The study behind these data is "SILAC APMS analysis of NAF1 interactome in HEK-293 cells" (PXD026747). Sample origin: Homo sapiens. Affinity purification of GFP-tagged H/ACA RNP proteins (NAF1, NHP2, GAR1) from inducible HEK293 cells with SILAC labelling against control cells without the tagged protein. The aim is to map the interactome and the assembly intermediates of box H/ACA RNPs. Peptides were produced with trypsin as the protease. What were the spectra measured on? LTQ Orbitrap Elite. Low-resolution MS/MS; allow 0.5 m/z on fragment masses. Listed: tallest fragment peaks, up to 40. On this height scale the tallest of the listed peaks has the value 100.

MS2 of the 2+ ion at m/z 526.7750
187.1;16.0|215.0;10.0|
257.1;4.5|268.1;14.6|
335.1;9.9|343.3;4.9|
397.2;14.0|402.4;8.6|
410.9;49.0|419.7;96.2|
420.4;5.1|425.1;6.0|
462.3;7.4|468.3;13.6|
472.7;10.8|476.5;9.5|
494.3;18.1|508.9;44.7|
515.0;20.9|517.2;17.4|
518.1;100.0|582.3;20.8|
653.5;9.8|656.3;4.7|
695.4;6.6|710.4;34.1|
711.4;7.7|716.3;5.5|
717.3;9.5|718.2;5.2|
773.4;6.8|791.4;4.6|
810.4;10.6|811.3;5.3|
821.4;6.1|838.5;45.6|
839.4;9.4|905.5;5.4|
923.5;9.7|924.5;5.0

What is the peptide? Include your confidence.
TLQQNAESR[Label:13C(6)]
Confidence in the match: 99%
Alternatives: -

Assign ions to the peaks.
187.1 = a2+ | 215.0 = b2+ | 268.1 = y2+ | 343.3 = b3+ | 397.2 = y3+ | 410.9 = y7-H2O++ | 419.7 = y7++ | 468.3 = y4+ | 476.5 = y8++ | 518.1 = parent-H2O++ | 582.3 = y5+ | 656.3 = b6+ | 710.4 = y6+ | 711.4 = y6+ isotope | 821.4 = y7-NH3+ | 838.5 = y7+ | 839.4 = y7+ isotope